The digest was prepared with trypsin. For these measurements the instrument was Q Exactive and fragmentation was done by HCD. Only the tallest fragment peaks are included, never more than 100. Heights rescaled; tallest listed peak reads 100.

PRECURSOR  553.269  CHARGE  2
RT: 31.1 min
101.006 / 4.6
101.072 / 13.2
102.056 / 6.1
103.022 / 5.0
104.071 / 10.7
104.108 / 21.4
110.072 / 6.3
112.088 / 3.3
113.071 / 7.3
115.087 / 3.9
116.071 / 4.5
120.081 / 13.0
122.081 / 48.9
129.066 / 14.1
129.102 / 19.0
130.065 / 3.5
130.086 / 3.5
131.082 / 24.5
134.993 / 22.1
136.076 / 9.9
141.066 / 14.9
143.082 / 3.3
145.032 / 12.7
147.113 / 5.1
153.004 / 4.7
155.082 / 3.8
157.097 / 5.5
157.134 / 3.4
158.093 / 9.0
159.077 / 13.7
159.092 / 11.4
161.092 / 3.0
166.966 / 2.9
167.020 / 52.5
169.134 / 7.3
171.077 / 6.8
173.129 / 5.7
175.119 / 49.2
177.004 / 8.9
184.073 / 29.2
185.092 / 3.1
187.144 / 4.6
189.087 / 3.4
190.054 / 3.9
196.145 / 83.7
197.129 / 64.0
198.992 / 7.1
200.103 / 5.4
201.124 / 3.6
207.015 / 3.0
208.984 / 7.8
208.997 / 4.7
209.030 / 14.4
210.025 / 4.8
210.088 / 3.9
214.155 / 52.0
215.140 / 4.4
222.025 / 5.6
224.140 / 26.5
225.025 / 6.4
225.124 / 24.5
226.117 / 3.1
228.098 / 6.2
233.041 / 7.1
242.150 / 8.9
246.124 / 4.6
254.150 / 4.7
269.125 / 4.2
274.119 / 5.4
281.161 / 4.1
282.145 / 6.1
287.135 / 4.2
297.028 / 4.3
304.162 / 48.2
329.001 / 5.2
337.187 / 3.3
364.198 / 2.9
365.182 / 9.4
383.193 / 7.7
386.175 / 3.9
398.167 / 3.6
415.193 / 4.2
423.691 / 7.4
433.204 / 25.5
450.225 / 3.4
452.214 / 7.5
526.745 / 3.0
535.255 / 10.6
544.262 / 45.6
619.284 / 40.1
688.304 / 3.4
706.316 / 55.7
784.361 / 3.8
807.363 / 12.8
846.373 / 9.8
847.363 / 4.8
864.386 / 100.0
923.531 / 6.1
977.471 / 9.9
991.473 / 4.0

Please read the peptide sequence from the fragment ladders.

The precursor has m/z 553.269 and charge 2+, which gives a neutral mass of 1104.523 Da.

y series, C-terminal residue first, counted from water plus a proton (19.018):
y1 175.119: +156.101 = R
y2 304.162: +129.043 = E
y3 433.204: +129.042 = E
y4 619.284: +186.080 = W
y5 706.316: +87.032 = S
y6 807.363: +101.047 = T
y7 864.386: +57.023 = G
y8 977.471: +113.085 = L/I
Between the last y ion and the whole peptide (MH+): 128.06 = Q

The peptide matched here is QLGTSWEER; its mass is calculated as 1104.520 Da. Caveat: nothing in these steps tells L from I.

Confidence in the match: 0.99
Peak assignments:
y(1): 175.12
y(2): 304.16
y(3): 433.20
y(4): 619.28
y(5): 706.32
y(6): 807.36
y(7): 864.39
y(8): 977.47
b(2): 242.15
y(1)-NH3: 158.09
y(2)-NH3: 287.14
y(3)-H2O: 415.19
y(5)-H2O: 688.30
y(7)-H2O: 846.37
y(7)-NH3: 847.36
y(7)-H2O++: 423.69
b(2)-H2O: 224.14
b(2)-NH3: 225.12
b(3)-H2O: 281.16
b(3)-NH3: 282.15
b(4)-NH3: 383.19
b(7)-H2O: 784.36
a(1): 101.07
a(2): 214.16
p-H2O++: 544.26
internal GT-CO: 131.08
internal GT-H2O: 141.07
internal GT: 159.08
internal TS-CO: 161.09
internal TS-H2O: 171.08
internal TS: 189.09
internal SW-CO: 246.12
internal SW: 274.12
immonium E: 102.06
immonium R-NH3: 112.09
immonium W: 159.09